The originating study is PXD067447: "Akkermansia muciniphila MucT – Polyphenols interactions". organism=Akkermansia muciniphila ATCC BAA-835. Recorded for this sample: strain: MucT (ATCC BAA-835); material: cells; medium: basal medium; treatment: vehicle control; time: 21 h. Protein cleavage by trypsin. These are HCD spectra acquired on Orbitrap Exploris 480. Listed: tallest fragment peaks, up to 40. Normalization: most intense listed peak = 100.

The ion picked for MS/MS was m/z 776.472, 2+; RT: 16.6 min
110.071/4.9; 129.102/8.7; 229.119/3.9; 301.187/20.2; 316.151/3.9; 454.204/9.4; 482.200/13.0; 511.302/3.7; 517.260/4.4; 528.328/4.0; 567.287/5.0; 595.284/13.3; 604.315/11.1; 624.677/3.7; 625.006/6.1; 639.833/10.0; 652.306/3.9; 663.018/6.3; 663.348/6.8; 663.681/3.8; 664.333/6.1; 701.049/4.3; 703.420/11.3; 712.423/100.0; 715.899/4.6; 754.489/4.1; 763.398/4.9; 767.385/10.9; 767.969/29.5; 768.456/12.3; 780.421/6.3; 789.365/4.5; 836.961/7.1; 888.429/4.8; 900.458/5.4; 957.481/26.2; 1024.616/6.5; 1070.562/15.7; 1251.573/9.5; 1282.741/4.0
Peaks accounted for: 528.328 (y4+), 754.489 (y6+), 1282.741 (y11+), 1024.616 (b9+), 703.420 (b12++), 129.102 (y1-H2O+), 511.302 (y4-NH3+), 780.421 (b7-H2O+), 767.969 (prec-NH3++)
Possible identities:
* LRTGQEIILPQRK	probable, 90%
Mods: none
Elemental formula: C68H122N22O19
Bond coverage: 4 of 12
Protein: Vitamin B12-dependent ribonucleotide reductase (Amuc_1970, B2UNR7)
Organism: Akkermansia muciniphila
Neutral mass: 1550.929 Da
Order not shown by the fragments: L1-R2, T3-I7, P10-R12